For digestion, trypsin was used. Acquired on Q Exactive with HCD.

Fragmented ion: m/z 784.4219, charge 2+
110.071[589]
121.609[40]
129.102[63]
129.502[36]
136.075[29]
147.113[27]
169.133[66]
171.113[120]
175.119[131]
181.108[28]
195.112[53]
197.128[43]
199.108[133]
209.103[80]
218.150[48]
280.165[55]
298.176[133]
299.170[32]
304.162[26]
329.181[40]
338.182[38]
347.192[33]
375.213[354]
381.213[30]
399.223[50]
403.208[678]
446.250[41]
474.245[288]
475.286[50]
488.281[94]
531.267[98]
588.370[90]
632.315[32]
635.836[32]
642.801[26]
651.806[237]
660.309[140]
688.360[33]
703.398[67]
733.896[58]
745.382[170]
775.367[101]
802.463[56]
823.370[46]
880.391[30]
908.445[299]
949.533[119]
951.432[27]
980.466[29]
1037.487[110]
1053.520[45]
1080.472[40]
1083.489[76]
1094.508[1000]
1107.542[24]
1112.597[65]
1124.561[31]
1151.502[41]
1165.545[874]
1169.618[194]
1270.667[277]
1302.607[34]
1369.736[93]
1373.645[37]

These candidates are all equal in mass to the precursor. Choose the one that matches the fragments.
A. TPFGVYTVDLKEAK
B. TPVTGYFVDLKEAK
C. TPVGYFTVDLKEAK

Answer: B, TPVTGYFVDLKEAK.

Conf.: 0.99
Peak assignments: 147.113 -> y1 +K, 218.150 -> y2 +A, 347.192 -> y3 +E, 475.286 -> y4 +K, 588.370 -> y5 +L, 703.398 -> y6 +D, 802.463 -> y7 +V, 949.533 -> y8 +F, 1112.597 -> y9 +Y, 1169.618 -> y10 +G, 1270.667 -> y11 +T, 635.836 -> y11²⁺, 1369.736 -> y12 +V, 733.896 -> y13²⁺ +P, 199.108 -> b2 +TP, 298.176 -> b3 +V, 399.223 -> b4 +T, 980.466 -> b9, 129.102 -> y1-H2O, 329.181 -> y3-H2O, 280.165 -> b3-H2O, 381.213 -> b4-H2O, 171.113 -> a2, 136.075 -> Imm-Y